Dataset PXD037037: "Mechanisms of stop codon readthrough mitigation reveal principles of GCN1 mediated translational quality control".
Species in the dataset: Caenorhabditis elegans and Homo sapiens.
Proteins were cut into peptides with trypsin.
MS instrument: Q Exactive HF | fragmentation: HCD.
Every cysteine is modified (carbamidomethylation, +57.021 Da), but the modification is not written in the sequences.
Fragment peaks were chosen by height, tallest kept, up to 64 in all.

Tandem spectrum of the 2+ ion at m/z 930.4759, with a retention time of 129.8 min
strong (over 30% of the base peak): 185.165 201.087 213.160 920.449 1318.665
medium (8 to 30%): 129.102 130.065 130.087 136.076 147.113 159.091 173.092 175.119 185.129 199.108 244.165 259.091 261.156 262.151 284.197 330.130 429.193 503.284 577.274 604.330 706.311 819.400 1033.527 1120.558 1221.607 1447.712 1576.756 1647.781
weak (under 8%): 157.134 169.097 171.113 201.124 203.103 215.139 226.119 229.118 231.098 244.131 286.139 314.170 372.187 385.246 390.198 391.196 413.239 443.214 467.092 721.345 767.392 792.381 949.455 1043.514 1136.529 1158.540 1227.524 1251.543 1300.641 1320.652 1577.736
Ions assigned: 175.119: y1; 262.151: y2; 391.196: y3; 577.274: y4; 706.311: y5; 819.400: y6; 920.449: y7; 1033.527: y8; 1120.558: y9; 1221.607: y10; 1318.665: y11; 1447.712: y12; 1576.756: y13; 1647.781: y14; 213.160: b2; 284.197: b3; 413.239: b4; 1300.641: y11-H2O; 185.165: a2; 385.246: a4; 157.134: int(IA-CO); 171.113: int(PT-CO); 173.092: int(AE-CO); 185.129: int(IA); 199.108: int(PT); 201.087: int(AE); 201.124: int(SI); 215.139: int(IT); 231.098: int(EE-CO); 259.091: int(EE); 286.139: int(PTS); 314.170: int(IAE); 330.130: int(AEE); 443.214: int(IAEE); 159.091: W immonium
Possible peptides:
* VIAEEPTSITIEWESR - very strong, 99%
Modified residues: none; Molecular formula: C82H130N20O29; Precursor mass error: +3.2 ppm; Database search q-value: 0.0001; Organism: Caenorhabditis elegans; Observed mass: 1858.937 Da; Order taken from the database: V1-I2